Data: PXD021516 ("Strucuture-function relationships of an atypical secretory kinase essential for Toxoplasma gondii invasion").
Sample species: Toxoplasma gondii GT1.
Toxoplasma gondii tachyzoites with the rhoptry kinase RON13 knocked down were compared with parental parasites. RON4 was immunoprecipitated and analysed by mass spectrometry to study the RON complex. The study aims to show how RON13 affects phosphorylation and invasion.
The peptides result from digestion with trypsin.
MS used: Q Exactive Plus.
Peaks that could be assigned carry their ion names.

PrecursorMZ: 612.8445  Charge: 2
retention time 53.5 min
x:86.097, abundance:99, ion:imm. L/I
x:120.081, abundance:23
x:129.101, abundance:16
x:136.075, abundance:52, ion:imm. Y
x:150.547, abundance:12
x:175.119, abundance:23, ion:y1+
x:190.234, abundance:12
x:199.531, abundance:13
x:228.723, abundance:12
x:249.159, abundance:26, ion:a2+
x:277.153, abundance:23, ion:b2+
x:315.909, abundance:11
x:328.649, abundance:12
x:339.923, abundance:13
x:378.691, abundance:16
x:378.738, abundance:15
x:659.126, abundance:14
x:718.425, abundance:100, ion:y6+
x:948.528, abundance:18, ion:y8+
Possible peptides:
  YLMVPYLLGR: fairly confident, 90%
Modified residues: none | Formula: C59H93N13O13S | Precursor error: +0.6 ppm | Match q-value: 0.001 | Observed mass: 1223.674 Da | Residues the ladder does not order: Y1-L2, M3-V4, P5-G9